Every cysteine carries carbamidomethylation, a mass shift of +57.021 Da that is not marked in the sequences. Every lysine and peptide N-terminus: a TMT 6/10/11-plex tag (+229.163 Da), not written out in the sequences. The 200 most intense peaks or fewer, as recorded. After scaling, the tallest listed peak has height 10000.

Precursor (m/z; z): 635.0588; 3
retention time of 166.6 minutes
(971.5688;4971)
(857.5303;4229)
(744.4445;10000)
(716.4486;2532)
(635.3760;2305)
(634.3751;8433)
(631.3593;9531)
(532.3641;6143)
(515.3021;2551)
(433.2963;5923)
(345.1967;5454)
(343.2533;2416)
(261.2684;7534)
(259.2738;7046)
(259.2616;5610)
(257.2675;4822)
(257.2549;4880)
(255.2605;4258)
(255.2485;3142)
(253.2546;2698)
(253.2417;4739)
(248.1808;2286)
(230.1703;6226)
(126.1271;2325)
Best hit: LSGGSIINLSSIVGK (prob. 99%)
PTMs: only the fixed ones
Molecular formula: C79[13C]8H153N19[15N]2O25
Explained intensity: 45%
Bonds covered: 7 of 14
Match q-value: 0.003
Source protein: (3R)-3-hydroxyacyl-CoA dehydrogenase (MGAL_10B084189, A0A8B6CCU6)
Residues: 145-159
Organism: Mytilus galloprovincialis
Neutral mass: 1902.155 Da
Annotated peaks: 433.30 y2, 532.36 y3, 343.25 b1, 631.36 b5, 744.44 b6, 857.53 b7, 971.57 b8, 716.45 a6, 230.17 intact tag, 126.13 reporter

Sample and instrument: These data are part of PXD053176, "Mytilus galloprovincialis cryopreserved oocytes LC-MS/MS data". The sample was obtained from Mytilus galloprovincialis. Sample conditions: material: oocytes; multiplexed conditions: seawater control, DMSO 1.5 M, ethylene glycol 1.5 M, each cryoprotectant with flash freezing or monitored slow freezing; fraction: 8. The proteins underwent trypsin digestion. Acquired on LTQ Orbitrap Elite.